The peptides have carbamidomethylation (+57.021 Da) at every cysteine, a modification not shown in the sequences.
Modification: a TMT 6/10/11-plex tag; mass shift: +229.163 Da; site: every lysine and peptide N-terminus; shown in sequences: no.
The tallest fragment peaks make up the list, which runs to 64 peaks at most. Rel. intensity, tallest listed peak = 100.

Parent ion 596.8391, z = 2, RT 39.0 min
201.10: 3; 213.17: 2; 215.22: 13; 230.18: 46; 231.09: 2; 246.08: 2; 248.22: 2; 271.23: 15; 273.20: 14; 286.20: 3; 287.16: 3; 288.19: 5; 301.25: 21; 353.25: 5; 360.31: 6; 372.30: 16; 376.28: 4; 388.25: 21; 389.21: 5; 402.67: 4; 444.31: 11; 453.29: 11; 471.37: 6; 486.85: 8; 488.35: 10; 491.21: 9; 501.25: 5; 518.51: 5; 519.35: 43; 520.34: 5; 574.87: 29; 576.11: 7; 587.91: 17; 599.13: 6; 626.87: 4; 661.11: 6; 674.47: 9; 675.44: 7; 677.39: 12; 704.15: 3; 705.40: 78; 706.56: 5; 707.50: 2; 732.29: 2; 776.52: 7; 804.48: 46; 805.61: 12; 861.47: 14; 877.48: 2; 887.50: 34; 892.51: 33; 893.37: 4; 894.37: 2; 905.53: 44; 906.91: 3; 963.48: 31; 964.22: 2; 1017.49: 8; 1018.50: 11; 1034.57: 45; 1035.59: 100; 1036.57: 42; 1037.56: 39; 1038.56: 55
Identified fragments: y2 = 288.19, y4 = 488.35, y5 = 674.47, y7 = 892.51, b1 = 301.25, b2 = 388.25, b3 = 519.35, b4 = 705.40, b5 = 804.48, b6 = 905.53, b7 = 1018.50, y2-NH3 = 271.23, y3-NH3 = 372.30, y4-NH3 = 471.37, b3-H2O = 501.25, b6-H2O = 887.50, a1 = 273.20, a2 = 360.31, a3 = 491.21, a4 = 677.39, a5 = 776.52, a6 = 877.48, prec-H2O²⁺ = 587.91, b3 iso1 = 520.34, b4 iso1 = 706.56, y7 iso1 = 893.37
First choice: ASMWVTIR
Conf.: almost certain, 99%
PTMs: only the fixed ones
Elemental formula: C51[13C]4H90N13[15N]O13S
Monoisotopic mass: 1191.6637 Da
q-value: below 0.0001
Source protein: Cadherin-related family member 2 (Cdhr2, E9Q7P9)
Protein's organism: Mus musculus
Observed mass: 1191.664 Da
Order not fixed by the main ion series: none

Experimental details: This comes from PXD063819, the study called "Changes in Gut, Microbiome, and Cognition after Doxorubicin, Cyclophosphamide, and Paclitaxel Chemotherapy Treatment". This sample is of Mus musculus origin. Peptides were generated by digestion with trypsin. Instrument for these spectra: Orbitrap Eclipse. Fragment masses are of low resolution, good to about 0.5 m/z.